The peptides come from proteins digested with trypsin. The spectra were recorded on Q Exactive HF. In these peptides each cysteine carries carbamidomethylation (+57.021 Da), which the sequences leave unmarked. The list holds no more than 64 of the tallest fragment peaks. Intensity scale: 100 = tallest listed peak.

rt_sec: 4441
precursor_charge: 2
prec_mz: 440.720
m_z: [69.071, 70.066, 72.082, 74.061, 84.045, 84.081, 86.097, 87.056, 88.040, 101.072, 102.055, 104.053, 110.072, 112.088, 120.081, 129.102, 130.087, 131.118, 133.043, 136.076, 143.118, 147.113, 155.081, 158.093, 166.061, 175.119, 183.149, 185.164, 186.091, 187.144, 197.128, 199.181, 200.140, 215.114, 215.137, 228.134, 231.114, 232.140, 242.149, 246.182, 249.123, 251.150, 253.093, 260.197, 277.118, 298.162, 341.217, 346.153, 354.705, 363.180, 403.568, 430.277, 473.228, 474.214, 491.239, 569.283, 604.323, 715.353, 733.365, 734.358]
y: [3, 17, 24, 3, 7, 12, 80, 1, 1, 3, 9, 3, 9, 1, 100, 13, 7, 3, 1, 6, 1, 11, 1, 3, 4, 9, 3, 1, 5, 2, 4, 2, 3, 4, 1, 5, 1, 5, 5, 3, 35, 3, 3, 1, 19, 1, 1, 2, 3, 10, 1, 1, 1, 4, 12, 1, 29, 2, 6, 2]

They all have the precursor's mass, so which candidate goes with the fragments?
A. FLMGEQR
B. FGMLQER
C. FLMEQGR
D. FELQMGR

Selected: D, FELQMGR.

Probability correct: 99%
Fragment annotation:
84.045	imm. E-H2O
86.097	imm. L/I
101.072	imm. Q
102.055	imm. E
104.053	imm. M
112.088	imm. R-NH3
120.081	imm. F
158.093	y1-NH3
175.119	y1
215.114	y2-NH3
232.140	y2
242.149	int. LQ
249.123	a2
277.118	b2
346.153	y3-NH3
363.180	y3
473.228	y4-H2O
474.214	y4-NH3
491.239	y4
604.323	y5
715.353	y6-H2O
733.365	y6